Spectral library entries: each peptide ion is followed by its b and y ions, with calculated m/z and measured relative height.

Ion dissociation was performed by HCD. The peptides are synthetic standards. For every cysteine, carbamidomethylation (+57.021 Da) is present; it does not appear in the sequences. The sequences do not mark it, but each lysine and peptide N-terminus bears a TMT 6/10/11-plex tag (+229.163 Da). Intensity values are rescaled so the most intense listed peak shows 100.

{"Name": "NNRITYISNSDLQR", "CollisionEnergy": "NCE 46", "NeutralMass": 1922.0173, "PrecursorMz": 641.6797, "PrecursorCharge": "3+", "mz_values": [175.12, 303.18, 307.68, 344.21, 414.75, 416.26, 458.26, 496.28, 531.29, 552.82, 596.34, 614.36, 618.32, 653.36, 696.88, 732.36, 754.39, 819.40, 828.49, 932.48, 991.55, 1095.54, 1196.59, 1309.67], "intensity_values": [100, 13, 28, 25, 14, 81, 21, 24, 7, 10, 12, 5, 7, 11, 4, 8, 15, 25, 3, 10, 4, 4, 4, 1], "assignment": ["y1", "y2", "b3^2", "b1", "b5^2", "y3", "b2", "b6^2", "y4", "b7^2", "b8^2", "b3", "y5", "b9^2", "b10^2", "y6", "b11^2", "y7", "b5", "y8", "b6", "y9", "y10", "y11"]}

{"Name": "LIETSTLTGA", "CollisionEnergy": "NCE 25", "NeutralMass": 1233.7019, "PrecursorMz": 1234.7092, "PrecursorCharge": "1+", "mz_values": [343.25, 456.34, 585.38, 686.43, 773.46, 874.51, 987.59, 1088.64, 1145.66], "intensity_values": [20, 28, 46, 34, 29, 56, 100, 87, 29], "assignment": ["b1", "b2", "b3", "b4", "b5", "b6", "b7", "b8", "b9"]}

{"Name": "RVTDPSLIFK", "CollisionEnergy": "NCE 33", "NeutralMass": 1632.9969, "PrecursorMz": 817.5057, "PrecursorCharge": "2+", "mz_values": [376.28, 386.27, 485.34, 523.34, 636.43, 701.41, 749.51, 836.54, 933.60, 998.58, 1111.67, 1149.67, 1248.74, 1258.74], "intensity_values": [12, 7, 1, 10, 4, 100, 2, 1, 71, 2, 2, 1, 2, 2], "assignment": ["y1", "b1", "b2", "y2", "y3", "b4", "y4", "y5", "y6", "b7", "b8", "y8", "y9", "b9"]}

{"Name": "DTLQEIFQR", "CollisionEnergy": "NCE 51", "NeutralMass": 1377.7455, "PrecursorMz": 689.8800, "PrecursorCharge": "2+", "mz_values": [175.12, 303.18, 345.20, 446.24, 450.25, 559.33, 563.33, 687.39, 692.37, 816.43, 820.43, 933.52, 1034.56], "intensity_values": [66, 10, 72, 100, 8, 73, 11, 61, 3, 25, 2, 1, 3], "assignment": ["y1", "y2", "b1", "b2", "y3", "b3", "y4", "b4", "y5", "b5", "y6", "y7", "y8"]}

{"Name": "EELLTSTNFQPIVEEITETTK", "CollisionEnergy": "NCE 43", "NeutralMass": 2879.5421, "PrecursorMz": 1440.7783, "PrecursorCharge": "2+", "mz_values": [359.21, 376.28, 477.32, 488.26, 578.37, 601.34, 707.41, 714.42, 808.46, 815.47, 902.50, 921.55, 1003.55, 1050.59, 1117.59, 1179.63, 1264.66, 1392.72], "intensity_values": [30, 21, 19, 100, 16, 75, 7, 57, 19, 24, 13, 10, 10, 11, 13, 6, 11, 7], "assignment": ["b1", "y1", "y2", "b2", "y3", "b3", "y4", "b4", "y5", "b5", "b6", "y6", "b7", "y7", "b8", "y8", "b9", "b10"]}

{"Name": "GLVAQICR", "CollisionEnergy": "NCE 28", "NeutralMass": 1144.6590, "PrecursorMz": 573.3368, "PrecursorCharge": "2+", "mz_values": [175.12, 287.19, 335.15, 400.28, 448.23, 499.34, 570.38, 576.29, 647.33, 698.44, 746.40, 811.52, 859.48, 971.55], "intensity_values": [60, 16, 9, 35, 6, 43, 44, 8, 25, 100, 29, 50, 16, 26], "assignment": ["y1", "b1", "y2", "b2", "y3", "b3", "b4", "y4", "y5", "b5", "y6", "b6", "y7", "b7"]}

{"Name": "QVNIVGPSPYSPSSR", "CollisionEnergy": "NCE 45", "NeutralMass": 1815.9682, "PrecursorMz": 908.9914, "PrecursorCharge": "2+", "mz_values": [175.12, 262.15, 358.23, 446.24, 457.30, 533.27, 571.34, 684.42, 696.33, 783.49, 793.38, 840.51, 880.42, 977.47, 1024.60, 1034.49, 1133.56, 1246.64, 1459.75], "intensity_values": [24, 6, 100, 18, 39, 7, 87, 25, 2, 10, 8, 8, 2, 4, 2, 7, 4, 2, 2], "assignment": ["y1", "y2", "b1", "y4", "b2", "y5", "b3", "b4", "y6", "b5", "y7", "b6", "y8", "y9", "b8", "y10", "y11", "y12", "y14"]}

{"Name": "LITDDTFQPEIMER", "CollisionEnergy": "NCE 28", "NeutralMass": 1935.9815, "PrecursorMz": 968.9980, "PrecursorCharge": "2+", "mz_values": [175.12, 343.25, 456.34, 548.29, 557.39, 672.41, 774.38, 787.44, 888.49, 1035.56, 1150.56, 1163.61, 1265.58, 1380.61, 1389.71, 1481.66, 1594.74], "intensity_values": [51, 91, 85, 42, 15, 100, 63, 92, 16, 30, 98, 79, 69, 18, 27, 63, 34], "assignment": ["y1", "b1", "b2", "y4", "b3", "b4", "y6", "b5", "b6", "b7", "y9", "b8", "y10", "y11", "b10", "y12", "y13"]}

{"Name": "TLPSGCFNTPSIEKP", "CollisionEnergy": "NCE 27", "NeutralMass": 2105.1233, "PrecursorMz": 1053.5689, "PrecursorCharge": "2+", "mz_values": [331.22, 444.30, 473.33, 541.35, 602.37, 628.39, 685.41, 715.46, 802.49, 831.92, 845.44, 888.46, 899.54, 992.51, 996.04, 1000.59, 1106.55, 1114.63, 1207.60, 1261.70, 1391.68, 1421.73, 1478.75, 1504.77, 1633.81, 1662.84, 1775.92], "intensity_values": [14, 46, 18, 1, 8, 3, 3, 2, 1, 11, 4, 8, 21, 3, 100, 5, 5, 4, 12, 3, 1, 1, 2, 2, 4, 11, 2], "assignment": ["b1", "b2", "y2", "b3", "y3", "b4", "b5", "y4", "y5", "y13^2", "b6", "y14^2", "y6", "b7", "b14^2", "y7", "b8", "y8", "b9", "y9", "b11", "y10", "y11", "b12", "b13", "y13", "y14"]}

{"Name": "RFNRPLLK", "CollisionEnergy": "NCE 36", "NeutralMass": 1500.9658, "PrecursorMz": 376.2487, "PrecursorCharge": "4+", "mz_values": [193.64, 324.19, 376.28, 386.27, 489.36, 699.50], "intensity_values": [1, 1, 100, 2, 7, 1], "assignment": ["b1^2", "b3^2", "y1", "b1", "y2", "y4"]}

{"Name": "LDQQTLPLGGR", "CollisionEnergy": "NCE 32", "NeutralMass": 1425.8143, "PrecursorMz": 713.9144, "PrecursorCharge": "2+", "mz_values": [175.12, 289.16, 343.25, 402.25, 458.28, 499.30, 586.34, 612.38, 713.43, 815.45, 841.49, 928.53, 969.55, 1025.58, 1084.57, 1138.67, 1195.69, 1252.71], "intensity_values": [15, 7, 25, 2, 78, 33, 12, 10, 100, 31, 12, 52, 70, 3, 35, 8, 3, 8], "assignment": ["y1", "y3", "b1", "y4", "b2", "y5", "b3", "y6", "y7", "b5", "y8", "b6", "y9", "b7", "y10", "b8", "b9", "b10"]}

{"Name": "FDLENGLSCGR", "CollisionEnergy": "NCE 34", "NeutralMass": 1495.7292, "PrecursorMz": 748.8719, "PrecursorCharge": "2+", "mz_values": [175.12, 232.14, 377.24, 392.17, 479.20, 492.27, 592.29, 605.35, 649.31, 734.39, 763.35, 848.44, 892.39, 905.46, 1005.48, 1018.54, 1105.57, 1120.51, 1265.60, 1322.62], "intensity_values": [20, 9, 24, 6, 8, 88, 4, 19, 100, 38, 20, 10, 8, 22, 31, 10, 4, 13, 1, 5], "assignment": ["y1", "y2", "b1", "y3", "y4", "b2", "y5", "b3", "y6", "b4", "y7", "b5", "y8", "b6", "y9", "b7", "b8", "y10", "b9", "b10"]}

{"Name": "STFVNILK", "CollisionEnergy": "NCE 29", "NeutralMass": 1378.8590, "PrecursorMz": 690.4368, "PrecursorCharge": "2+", "mz_values": [317.20, 376.28, 418.25, 489.36, 565.32, 602.44, 664.39, 716.49, 778.43, 815.56, 891.51, 962.62, 1004.60, 1063.67], "intensity_values": [41, 90, 43, 59, 56, 27, 65, 100, 48, 46, 78, 40, 66, 34], "assignment": ["b1", "y1", "b2", "y2", "b3", "y3", "b4", "y4", "b5", "y5", "b6", "y6", "b7", "y7"]}